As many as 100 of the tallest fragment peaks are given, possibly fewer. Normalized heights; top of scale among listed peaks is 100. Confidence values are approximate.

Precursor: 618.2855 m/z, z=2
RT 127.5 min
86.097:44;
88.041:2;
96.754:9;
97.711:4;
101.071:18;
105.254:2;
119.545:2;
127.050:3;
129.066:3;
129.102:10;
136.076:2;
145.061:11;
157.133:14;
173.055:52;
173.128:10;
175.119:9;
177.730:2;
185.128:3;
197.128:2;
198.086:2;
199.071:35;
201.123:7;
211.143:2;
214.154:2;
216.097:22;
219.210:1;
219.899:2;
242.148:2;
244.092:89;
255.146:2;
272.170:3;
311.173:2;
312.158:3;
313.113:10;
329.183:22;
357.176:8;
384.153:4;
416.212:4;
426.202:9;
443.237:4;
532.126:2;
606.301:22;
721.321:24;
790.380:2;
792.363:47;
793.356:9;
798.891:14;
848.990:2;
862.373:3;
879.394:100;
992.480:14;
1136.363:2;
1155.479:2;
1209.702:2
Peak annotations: 175.119 (y1 +R) | 272.170 (y2 +P) | 443.237 (y4 +NG) | 606.301 (y5 +Y) | 721.321 (y6 +D) | 792.363 (y7 +A) | 879.394 (y8 +S) | 992.480 (y9 +L) | 173.055 (b2 +N(+0.98)G) | 244.092 (b3 +A) | 357.176 (b4 +L) | 255.146 (y2-NH3) | 862.373 (y8-NH3) | 426.202 (b5-H2O) | 88.041 (a1) | 145.061 (a2) | 216.097 (a3) | 329.183 (a4) | 101.071 (int. GA-CO) | 129.066 (int. GA) | 157.133 (int. AL-CO) | 173.128 (int. LS-CO) | 185.128 (int. AL) | 201.123 (int. LS) | 242.148 (int. GAL) | 86.097 (L/I immonium) | 136.076 (Y immonium)
Best hit: N(+0.98)GALSADYNGPR, 98%
PTMs: deamidation on N1
Formula: C51H78N16O20
Intensity explained: 80%
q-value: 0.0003
Protein match: Protein disulfide-isomerase (TRIADDRAFT_63251, B3RSE4)
Order taken from the database: N1-G2, N9-G10

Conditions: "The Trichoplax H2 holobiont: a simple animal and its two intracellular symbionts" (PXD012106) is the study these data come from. Taxonomy: Trichoplax sp. H2. Experimental condition: material: whole animals. The peptides result from digestion with trypsin. The peptide ions were fragmented by HCD; the mass spectrometer was Q Exactive.